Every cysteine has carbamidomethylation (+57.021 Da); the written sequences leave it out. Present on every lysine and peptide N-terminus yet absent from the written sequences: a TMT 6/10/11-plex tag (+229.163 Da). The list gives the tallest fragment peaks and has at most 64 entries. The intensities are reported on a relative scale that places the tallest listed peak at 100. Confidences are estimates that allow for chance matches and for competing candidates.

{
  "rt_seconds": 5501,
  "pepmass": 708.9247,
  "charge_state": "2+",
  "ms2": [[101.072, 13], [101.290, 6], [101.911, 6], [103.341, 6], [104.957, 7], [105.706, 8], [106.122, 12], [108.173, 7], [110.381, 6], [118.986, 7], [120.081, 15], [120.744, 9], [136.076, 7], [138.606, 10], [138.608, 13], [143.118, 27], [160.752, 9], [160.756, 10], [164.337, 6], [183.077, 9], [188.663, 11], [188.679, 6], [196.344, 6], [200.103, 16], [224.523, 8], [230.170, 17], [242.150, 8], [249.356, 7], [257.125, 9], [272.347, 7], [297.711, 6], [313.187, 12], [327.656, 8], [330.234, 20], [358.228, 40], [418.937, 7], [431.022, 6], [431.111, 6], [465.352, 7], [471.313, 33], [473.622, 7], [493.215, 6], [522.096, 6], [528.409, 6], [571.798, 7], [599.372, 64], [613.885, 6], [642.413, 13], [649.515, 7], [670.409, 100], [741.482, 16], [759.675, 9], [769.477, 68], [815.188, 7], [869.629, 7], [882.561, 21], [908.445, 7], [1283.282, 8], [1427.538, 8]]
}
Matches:
* QIQAVIQAGIF	0.98
Formula: C63[13C]4H110N15[15N]O17
Calculated mass: 1415.8339 Da
Error: +0.6 ppm
Bonds covered: 6 of 10
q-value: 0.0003
Taxon: Drosophila melanogaster
Measured neutral mass: 1415.835 Da
Termini: one end was not made by the enzyme
Matched peaks: 670.409 -> b4 | 769.477 -> b5 | 599.372 -> b3 | 358.228 -> b1 | 471.313 -> b2 | 882.561 -> b6 | 330.234 -> a1 | 230.170 -> intact tag | 741.482 -> a5 | 200.103 -> int QA | 120.081 -> immonium F | 101.072 -> immonium Q | 642.413 -> a4 | 313.187 -> int IQA | 257.125 -> int QAG | 242.150 -> int IQ

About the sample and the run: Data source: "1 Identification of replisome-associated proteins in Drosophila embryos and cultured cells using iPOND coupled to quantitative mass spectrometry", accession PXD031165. Sampled organism(s): Drosophila melanogaster. iPOND (isolation of proteins on nascent DNA) coupled to TMT quantitative proteomics was used to identify replication fork-associated proteins in post-MZT Drosophila embryos and cultured S2 cells. EdU pulse-labelled samples were compared with thymidine chase controls across biological replicates multiplexed in one TMT experiment per system. Recorded for this sample: material: whole embryos; time: 3-5 h after egg laying (post-MZT); extract: iPOND streptavidin pull-down of EdU-labelled nascent chromatin; multiplexed conditions: EdU pulse and thymidine chase replicates. Protease for the digest: trypsin. How were the ions fragmented? By HCD.